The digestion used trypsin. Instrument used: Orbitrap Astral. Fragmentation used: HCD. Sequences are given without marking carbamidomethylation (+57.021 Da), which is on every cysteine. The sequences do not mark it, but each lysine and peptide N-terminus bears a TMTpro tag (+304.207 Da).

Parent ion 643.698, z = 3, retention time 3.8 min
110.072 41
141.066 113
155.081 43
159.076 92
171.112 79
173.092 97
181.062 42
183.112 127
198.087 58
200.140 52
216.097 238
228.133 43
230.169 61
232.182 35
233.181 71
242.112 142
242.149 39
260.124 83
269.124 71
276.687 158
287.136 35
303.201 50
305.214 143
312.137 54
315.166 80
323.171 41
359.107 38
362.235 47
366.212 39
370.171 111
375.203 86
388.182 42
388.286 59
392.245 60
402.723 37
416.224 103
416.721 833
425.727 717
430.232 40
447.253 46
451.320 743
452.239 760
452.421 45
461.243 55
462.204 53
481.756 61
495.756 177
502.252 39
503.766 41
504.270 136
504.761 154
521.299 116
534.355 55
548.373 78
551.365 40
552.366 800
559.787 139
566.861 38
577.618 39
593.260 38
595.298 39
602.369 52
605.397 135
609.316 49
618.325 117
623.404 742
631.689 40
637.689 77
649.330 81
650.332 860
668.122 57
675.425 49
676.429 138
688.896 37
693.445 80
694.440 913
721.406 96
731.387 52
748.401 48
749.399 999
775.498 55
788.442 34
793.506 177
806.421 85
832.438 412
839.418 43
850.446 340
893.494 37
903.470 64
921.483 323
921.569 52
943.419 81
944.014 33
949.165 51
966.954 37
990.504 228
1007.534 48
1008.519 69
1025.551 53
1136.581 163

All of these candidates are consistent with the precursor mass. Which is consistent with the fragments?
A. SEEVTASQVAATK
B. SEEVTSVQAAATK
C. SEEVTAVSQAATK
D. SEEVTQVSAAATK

Candidate A: SEEVTASQVAATK. b and y ions matched in the spectrum: 14 for A, 10 for B, 11 for C and 10 for D.

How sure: high, 99%
Peak identities: 451.320 = y1+, 552.366 = y2+, 276.687 = y2++, 623.404 = y3+, 694.440 = y4+, 793.506 = y5+, 921.569 = y6+, 392.245 = b1+, 650.332 = b3+, 749.399 = b4+, 850.446 = b5+, 921.483 = b6+, 1008.519 = b7+, 1136.581 = b8+, 534.355 = y2-H2O+, 605.397 = y3-H2O+, 303.201 = y3-H2O++, 676.429 = y4-H2O+, 775.498 = y5-H2O+, 731.387 = b4-H2O+, 832.438 = b5-H2O+, 903.470 = b6-H2O+, 990.504 = b7-H2O+, 721.406 = a4+, 893.494 = a6+, 637.689 = parent-H2O+++, 141.066 = AS-H2O internal, 155.081 = TA-H2O internal, 159.076 = AS internal, 171.112 = VA internal, 173.092 = TA internal, 198.087 = SQ-H2O internal, 200.140 = QV-CO internal, 216.097 = SQ internal, 228.133 = QV internal, 242.112 = TAS-H2O internal, 242.149 = VAA internal, 260.124 = TAS internal, 269.124 = ASQ-H2O internal, 287.136 = ASQ internal, 315.166 = SQV internal, 388.182 = TASQ internal, 305.214 = whole tag